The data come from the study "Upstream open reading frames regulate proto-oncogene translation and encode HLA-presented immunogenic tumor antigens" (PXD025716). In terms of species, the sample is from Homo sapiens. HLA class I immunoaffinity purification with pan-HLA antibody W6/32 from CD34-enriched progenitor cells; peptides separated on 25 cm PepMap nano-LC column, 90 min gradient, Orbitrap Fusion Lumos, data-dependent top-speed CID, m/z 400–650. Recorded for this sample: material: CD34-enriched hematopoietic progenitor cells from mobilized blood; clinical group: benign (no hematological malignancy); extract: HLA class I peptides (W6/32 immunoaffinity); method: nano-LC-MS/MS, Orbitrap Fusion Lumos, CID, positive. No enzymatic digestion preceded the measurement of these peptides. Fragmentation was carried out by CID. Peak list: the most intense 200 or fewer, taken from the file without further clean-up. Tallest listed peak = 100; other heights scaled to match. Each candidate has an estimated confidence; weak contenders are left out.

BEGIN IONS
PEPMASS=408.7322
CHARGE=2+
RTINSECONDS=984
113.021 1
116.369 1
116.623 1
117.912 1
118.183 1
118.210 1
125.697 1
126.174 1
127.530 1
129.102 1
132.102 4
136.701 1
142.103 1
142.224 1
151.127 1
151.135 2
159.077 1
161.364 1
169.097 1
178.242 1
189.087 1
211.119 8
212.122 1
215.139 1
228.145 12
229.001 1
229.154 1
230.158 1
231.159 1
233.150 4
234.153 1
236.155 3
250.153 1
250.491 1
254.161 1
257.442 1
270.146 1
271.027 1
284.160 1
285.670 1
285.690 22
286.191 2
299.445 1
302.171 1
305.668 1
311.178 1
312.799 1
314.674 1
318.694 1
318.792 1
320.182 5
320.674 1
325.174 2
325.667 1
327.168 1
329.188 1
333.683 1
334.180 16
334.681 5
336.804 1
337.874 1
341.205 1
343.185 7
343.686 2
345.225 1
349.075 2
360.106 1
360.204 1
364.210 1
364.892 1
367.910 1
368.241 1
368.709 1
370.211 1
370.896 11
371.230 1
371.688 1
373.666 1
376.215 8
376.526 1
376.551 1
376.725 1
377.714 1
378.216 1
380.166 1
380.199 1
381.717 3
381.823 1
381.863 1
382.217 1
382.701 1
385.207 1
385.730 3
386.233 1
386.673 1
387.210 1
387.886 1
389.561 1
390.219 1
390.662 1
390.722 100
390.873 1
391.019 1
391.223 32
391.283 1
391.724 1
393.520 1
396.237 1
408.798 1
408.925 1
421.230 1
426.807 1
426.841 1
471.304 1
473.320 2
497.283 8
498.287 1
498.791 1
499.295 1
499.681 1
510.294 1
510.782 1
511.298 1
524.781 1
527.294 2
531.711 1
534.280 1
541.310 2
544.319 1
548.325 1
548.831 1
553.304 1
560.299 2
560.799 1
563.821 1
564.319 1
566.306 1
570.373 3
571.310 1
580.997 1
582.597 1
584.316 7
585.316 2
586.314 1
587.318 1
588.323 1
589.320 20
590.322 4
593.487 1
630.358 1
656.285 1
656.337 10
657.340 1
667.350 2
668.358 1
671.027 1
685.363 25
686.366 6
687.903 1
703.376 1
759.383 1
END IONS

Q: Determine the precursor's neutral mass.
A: 815.450 Da, from (m/z − 1.00728) × 2.

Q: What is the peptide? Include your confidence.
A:
- ARPATSTL 0.95

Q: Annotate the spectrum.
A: y1 = 132.102; y2 = 233.150; y3 = 320.182; y4 = 421.230; y6 = 589.320; b2 = 228.145; b4 = 396.237; b5 = 497.283; b6 = 584.316; b7 = 685.363; b7^2 = 343.185; y2-H2O = 215.139; y3-H2O = 302.171; y6-H2O = 571.310; y7-H2O^2 = 364.210; b2-NH3 = 211.119; b6-H2O = 566.306; b7-H2O = 667.350; b7-H2O^2 = 334.180; a4 = 368.241; internal PAT = 270.146; b2-NH3 13C = 212.122; y2 13C = 234.153; b7-H2O^2 13C = 334.681; b7^2 13C = 343.686; b5 13C = 498.287; b5 13C2 = 499.295; b6 13C = 585.316; b6 13C2 = 586.314; y6 13C = 590.322; b7-H2O 13C = 668.358; b7 13C = 686.366

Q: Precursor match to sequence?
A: The calculated m/z comes out at 408.7323, for an error of -0.3 ppm.

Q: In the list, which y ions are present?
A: y1, y2, y3, y4 and y6.

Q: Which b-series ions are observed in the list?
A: b2, b4, b5, b6 and b7.